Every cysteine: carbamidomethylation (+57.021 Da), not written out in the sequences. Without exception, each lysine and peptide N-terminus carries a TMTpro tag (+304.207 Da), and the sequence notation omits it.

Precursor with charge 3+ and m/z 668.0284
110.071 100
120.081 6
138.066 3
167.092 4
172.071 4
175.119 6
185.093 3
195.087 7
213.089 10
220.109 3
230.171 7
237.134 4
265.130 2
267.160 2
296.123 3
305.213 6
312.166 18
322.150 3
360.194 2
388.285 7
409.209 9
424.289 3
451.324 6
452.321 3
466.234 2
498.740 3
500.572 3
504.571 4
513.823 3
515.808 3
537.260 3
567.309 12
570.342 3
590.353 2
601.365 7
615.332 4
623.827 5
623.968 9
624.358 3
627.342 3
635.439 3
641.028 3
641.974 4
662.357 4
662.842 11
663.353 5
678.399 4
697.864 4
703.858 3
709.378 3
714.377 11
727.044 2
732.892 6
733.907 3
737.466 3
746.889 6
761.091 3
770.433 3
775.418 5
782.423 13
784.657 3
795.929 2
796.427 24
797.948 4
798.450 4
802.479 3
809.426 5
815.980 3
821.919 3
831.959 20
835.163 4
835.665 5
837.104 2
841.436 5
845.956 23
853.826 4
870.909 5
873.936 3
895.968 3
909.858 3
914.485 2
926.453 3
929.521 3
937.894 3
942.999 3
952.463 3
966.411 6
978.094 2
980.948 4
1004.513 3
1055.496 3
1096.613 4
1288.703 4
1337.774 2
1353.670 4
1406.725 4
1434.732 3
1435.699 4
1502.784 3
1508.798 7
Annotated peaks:
y3: 312.166
y7: 678.399
y12: 1288.703
b2: 567.309
b3: 714.377
b5: 926.453
b6: 1055.496
b8++: 662.842
b10++: 746.889
b11++: 796.427
b12++: 845.956
b13++: 914.485
b14++: 942.999
y13-H2O++: 709.378
a1: 424.289
p-NH3+++: 662.357
HG-CO internal: 167.092
HG internal: 195.087
VH internal: 237.134
imm(H): 110.071
imm(F): 120.081
whole tag: 305.213
Putative peptide: FDFPDELRPAVVHGV
P(correct): 99%
Alternatives: nothing close
Formula: C87[13C]7H141N21[15N]2O25 | Theoretical neutral mass: 2001.0645 Da | Precursor error: -0.5 ppm | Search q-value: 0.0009 | Protein: Myelin-associated glycoprotein (MAG, P20916) | Location: 44-58 | Taxon: Homo sapiens | Peptide ends: one end was not made by the enzyme

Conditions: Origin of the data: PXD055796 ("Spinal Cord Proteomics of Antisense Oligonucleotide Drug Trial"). The sample is from Homo sapiens. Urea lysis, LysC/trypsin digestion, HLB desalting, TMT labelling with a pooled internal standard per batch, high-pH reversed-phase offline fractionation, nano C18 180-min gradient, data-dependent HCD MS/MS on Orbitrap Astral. Recorded for this sample: run type: fraction series; material: spinal cord tissue; extract: high-pH reversed-phase peptide fraction; fraction: 86. The digestion used trypsin. Note that the data were acquired on Orbitrap Astral with HCD fragmentation.